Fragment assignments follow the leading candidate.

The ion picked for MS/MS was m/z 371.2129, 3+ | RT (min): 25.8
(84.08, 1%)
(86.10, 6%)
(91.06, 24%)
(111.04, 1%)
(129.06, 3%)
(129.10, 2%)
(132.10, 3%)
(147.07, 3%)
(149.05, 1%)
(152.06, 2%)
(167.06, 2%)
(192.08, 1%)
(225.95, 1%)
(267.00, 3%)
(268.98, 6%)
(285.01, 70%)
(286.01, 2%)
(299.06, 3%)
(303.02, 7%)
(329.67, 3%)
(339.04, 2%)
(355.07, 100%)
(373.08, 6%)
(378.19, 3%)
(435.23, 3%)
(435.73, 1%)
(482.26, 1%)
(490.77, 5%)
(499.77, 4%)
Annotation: imm(K-NH3) at 84.08 | imm(L/I) at 86.10 | y1+ at 132.10 | b5++ at 329.67 | b6++ at 378.19 | b8-NH3++ at 482.26 | b8++ at 490.77
Proposed peptide: REESRPPKL
How sure: very likely, 90%
Alternatives: none in contention
Modified residues: none
Formula: C47H82N16O15
Precursor error: +2.1 ppm
Explained intensity: 8%
Taxon: Homo sapiens
Measured neutral mass: 1110.617 Da

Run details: The sample originates from Homo sapiens. Sample conditions: strain: HAP1; material: cultured cells; extract: HLA class I immunopeptides (W6/32 immunoprecipitation). The peptides were analyzed without enzymatic digestion. Instrument: Q Exactive HF (fragmentation by HCD).